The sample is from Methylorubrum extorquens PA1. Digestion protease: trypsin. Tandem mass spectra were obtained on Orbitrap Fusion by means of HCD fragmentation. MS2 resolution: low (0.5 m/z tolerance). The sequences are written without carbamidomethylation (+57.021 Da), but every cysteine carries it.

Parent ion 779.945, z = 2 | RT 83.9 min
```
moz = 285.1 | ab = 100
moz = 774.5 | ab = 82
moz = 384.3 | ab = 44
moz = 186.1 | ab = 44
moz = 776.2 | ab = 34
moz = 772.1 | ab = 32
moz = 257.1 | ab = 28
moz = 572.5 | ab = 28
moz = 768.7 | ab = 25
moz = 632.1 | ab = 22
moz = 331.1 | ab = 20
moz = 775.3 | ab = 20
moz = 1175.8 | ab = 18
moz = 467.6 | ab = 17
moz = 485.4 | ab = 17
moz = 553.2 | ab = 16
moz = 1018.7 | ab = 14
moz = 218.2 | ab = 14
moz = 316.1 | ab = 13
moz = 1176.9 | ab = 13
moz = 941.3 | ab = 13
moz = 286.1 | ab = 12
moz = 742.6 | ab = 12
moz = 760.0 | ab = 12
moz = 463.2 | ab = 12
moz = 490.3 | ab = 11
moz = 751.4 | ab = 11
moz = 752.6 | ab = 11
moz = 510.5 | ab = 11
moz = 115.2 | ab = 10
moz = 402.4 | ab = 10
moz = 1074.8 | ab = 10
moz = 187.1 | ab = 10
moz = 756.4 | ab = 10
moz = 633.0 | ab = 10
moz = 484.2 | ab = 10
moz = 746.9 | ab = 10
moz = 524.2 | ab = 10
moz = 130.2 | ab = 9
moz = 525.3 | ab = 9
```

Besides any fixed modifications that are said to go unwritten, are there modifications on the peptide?
Yes, record carbamylation on the N-terminus.

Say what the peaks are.
b3 285.1, b4 384.3, b2 186.1, y6 572.5, y13 1175.8, b5 485.4, y2 218.2, y13 isotope 1176.9, y8 742.6, b1 115.2, y4 402.4, y12 1074.8, y1-NH3 130.2

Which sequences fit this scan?
[+43.0058]-AAVVTGSTSGIGLAIAK
Conf.: 0.90